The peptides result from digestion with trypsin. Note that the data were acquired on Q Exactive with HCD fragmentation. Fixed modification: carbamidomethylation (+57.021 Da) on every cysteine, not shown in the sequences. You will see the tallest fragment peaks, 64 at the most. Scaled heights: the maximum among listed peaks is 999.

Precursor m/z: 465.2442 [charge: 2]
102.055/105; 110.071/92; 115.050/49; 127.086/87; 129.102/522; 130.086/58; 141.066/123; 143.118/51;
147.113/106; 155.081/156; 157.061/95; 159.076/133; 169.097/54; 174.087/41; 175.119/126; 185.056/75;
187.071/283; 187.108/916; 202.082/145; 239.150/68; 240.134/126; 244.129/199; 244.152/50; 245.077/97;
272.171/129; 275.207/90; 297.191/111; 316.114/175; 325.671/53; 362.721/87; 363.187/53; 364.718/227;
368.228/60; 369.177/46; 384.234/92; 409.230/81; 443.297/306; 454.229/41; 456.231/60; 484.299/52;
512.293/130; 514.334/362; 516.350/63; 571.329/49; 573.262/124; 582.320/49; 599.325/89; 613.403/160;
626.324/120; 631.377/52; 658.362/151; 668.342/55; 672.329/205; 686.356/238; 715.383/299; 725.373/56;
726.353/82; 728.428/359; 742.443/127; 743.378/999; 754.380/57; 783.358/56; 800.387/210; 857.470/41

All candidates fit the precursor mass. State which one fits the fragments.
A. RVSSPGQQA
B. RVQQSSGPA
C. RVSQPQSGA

Answer: B (RVQQSSGPA). Matched fragment ions of the b and y series: 0 for A, 7 for B and 0 for C.

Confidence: 99%
Explained peaks:
y2: 187.11
y3: 244.13
b3: 384.23
b4: 512.29
b5: 599.33
b6: 686.36
b7: 743.38
y2-H2O: 169.10
b2-NH3: 239.15
b6-H2O: 668.34
b7-H2O: 725.37
b7-NH3: 726.35
b7-H2O 2+: 363.19
a4: 484.30
a5: 571.33
a6: 658.36
a7: 715.38